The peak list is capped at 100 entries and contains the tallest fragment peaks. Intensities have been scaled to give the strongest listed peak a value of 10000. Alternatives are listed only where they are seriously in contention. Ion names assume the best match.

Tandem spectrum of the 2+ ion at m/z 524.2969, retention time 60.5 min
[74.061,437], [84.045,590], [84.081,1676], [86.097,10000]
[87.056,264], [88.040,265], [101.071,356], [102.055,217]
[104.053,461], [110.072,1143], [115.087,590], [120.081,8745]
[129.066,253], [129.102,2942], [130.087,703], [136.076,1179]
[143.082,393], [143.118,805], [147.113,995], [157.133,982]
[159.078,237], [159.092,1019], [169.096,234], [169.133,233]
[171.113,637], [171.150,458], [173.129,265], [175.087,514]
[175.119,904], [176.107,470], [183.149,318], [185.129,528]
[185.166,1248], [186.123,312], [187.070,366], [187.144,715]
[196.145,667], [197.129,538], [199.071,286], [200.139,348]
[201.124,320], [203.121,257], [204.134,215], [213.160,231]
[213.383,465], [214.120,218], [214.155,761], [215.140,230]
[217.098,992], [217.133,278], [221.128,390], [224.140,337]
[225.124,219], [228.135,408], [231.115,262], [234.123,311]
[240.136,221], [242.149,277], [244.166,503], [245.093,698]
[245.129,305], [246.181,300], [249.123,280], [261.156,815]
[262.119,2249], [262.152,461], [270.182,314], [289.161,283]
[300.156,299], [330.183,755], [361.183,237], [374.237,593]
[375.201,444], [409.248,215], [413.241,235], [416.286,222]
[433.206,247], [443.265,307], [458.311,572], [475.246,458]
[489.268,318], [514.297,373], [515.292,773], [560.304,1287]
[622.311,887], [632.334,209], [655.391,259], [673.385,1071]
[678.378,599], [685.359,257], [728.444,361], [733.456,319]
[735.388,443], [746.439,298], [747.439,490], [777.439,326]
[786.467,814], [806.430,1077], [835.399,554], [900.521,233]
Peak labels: 84.081 imm K-NH3, 86.097 imm L/I, 87.056 imm N, 88.040 imm D, 120.081 imm F, 129.102 y1-H2O, 130.087 y1-NH3, 147.113 y1, 157.133 internal-LA-CO, 159.078 internal-AD-CO, 185.129 internal-LA, 187.070 internal-AD, 200.139 internal-NL-CO, 228.135 internal-NL, 234.123 a2, 245.093 b2-NH3, 261.156 y2, 262.119 b2, 300.156 internal-LAD, 374.237 y3, 375.201 b3, 413.241 internal-LLAD, 489.268 y4, 515.292 precursor-H2O²⁺, 560.304 y5, 673.385 y6, 786.467 y7, 900.521 y8
Proposed peptide: FNLLADLNK, 0.99
Formula: C48H78N12O14; Calculated monoisotopic mass: 1046.5760 Da; Precursor error: +3.1 ppm; Explained intensity: 54%; Bond coverage: 8 of 8

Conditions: Sample organism: Maribacter sp. MAR_2009_72. The study asks how particle-associated Maribacter strains degrade laminarin without a canonical polysaccharide utilization locus. Maribacter sp. MAR_2009_72 was grown on limiting casamino acids alone or with added laminarin, glucose or galactose, in triplicate cultures, and whole-cell proteomes were compared. Sample conditions: strain: MAR_2009_72 (DSM 29384); material: cells; medium: HaHa_100V with 0.3 g/L casamino acids; treatment: galactose; dose: 2 g/L; time: harvest at OD600 0.25. Digestion: trypsin. Instrument used: Q Exactive HF. Fragmentation used: HCD.